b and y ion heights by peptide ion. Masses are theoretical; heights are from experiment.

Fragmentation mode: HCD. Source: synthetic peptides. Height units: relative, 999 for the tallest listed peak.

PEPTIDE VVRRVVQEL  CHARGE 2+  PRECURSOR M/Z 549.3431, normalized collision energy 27
483.7958|999 = b8^2+
419.2745|236 = b7^2+
355.2452|201 = b3
132.1019|130 = y1
389.2031|104 = y3
261.1445|104 = y2
743.4410|99 = y6
499.8089|93 = y8^2+
450.2747|73 = y7^2+
199.1441|64 = b2
511.3463|55 = b4
305.7110|55 = b5^2+
256.1768|34 = b4^2+

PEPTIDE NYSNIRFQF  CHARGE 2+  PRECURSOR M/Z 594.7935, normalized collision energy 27
911.4734|999 = y7
824.4413|350 = y6
278.1135|286 = b2
166.0863|229 = y1
597.3143|211 = y4
710.3984|189 = y5
365.1456|118 = b3
748.3737|94 = b6
1023.5007|65 = b8
895.4421|59 = b7
537.7720|53 = y8^2+
512.2540|32 = b8^2+
592.2725|31 = b5
1074.5367|30 = y8
479.1885|28 = b4
294.1448|24 = y2

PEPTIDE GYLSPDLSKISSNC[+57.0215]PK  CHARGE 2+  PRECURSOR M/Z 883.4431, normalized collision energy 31
673.3427|999 = y12^2+
716.8586|691 = y13^2+
1345.6780|590 = y12
692.3032|381 = y6
244.1656|364 = y2
334.1761|361 = b3
1020.5143|358 = y9
221.0921|347 = b2
805.3873|317 = y7
421.2082|275 = b4
1432.7101|233 = y13
933.4822|219 = y8
773.4007|217 = y14^2+
1248.6252|158 = y11
1133.5983|99 = y10
567.3028|99 = y10^2+
147.1128|79 = y1
746.3719|63 = b7
404.1962|54 = y3

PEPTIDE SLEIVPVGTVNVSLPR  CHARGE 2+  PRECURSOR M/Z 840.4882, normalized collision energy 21
1138.6578|999 = y11
542.3184|418 = b5
443.2500|339 = b4
569.8326|155 = y11^2+
330.1660|136 = b3
1237.7263|102 = y12
272.1717|66 = y2
619.3668|55 = y12^2+
942.5367|51 = y9
472.2878|42 = y4
385.2558|18 = y3
1109.6201|17 = b11
885.5153|16 = y8
175.1190|15 = y1
685.3992|15 = y6
1295.7206|15 = b13
740.4301|14 = y14^2+

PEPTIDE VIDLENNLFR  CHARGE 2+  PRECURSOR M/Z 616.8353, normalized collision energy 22
1020.5109|999 = y8
213.1598|434 = b2
792.3999|285 = y6
328.1867|265 = b3
663.3573|189 = y5
905.4839|171 = y7
322.1874|103 = y2
567.3011|102 = y9^2+
441.2708|74 = b4
175.1190|62 = y1
570.3134|60 = b5
510.7591|50 = y8^2+
549.3143|50 = y4
911.4833|37 = b8
1133.5950|35 = y9
435.2714|33 = y3
453.2456|15 = y7^2+
798.3992|14 = b7
684.3563|14 = b6
1058.5516|14 = b9
396.7036|5 = y6^2+

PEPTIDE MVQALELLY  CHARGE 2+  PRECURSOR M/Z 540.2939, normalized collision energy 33
182.0812|999 = y1
672.3385|392 = b6
430.2119|216 = b4
785.4226|196 = b7
543.2960|166 = b5
295.1652|160 = y2
359.1747|139 = b3

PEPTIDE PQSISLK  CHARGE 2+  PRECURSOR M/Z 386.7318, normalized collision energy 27
547.3450|999 = y5
675.4036|774 = y6
226.1186|499 = b2
147.1128|488 = y1
347.2289|237 = y3
313.1506|153 = b3
513.2667|132 = b5
260.1969|117 = y2
460.3130|83 = y4
426.2347|67 = b4
626.3508|38 = b6
338.2054|12 = y6^2+

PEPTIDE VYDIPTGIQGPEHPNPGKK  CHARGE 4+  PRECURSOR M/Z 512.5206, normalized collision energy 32
530.7803|999 = y10^2+
746.3719|668 = b7
640.3777|501 = y6
147.1128|395 = y1
519.6108|381 = y15^3+
679.8624|376 = y13^2+
429.2820|366 = y4
594.8096|328 = y11^2+
502.2696|327 = y9^2+
491.2500|253 = b4
778.9126|249 = y15^2+
730.3862|180 = y14^2+
389.2219|156 = y7^2+
777.4366|150 = y7
651.3517|135 = y12^2+
634.3232|122 = b18^3+
859.4560|100 = b8
320.6925|80 = y6^2+
275.2078|73 = y2
272.1661|55 = y5^2+

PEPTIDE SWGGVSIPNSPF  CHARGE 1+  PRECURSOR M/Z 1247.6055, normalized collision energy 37
263.1390|999 = y2
350.1711|410 = y3
274.1186|256 = b2
388.1616|159 = b4
561.2667|135 = y5
331.1401|53 = b3
166.0863|51 = y1
487.2299|43 = b5
574.2620|28 = b6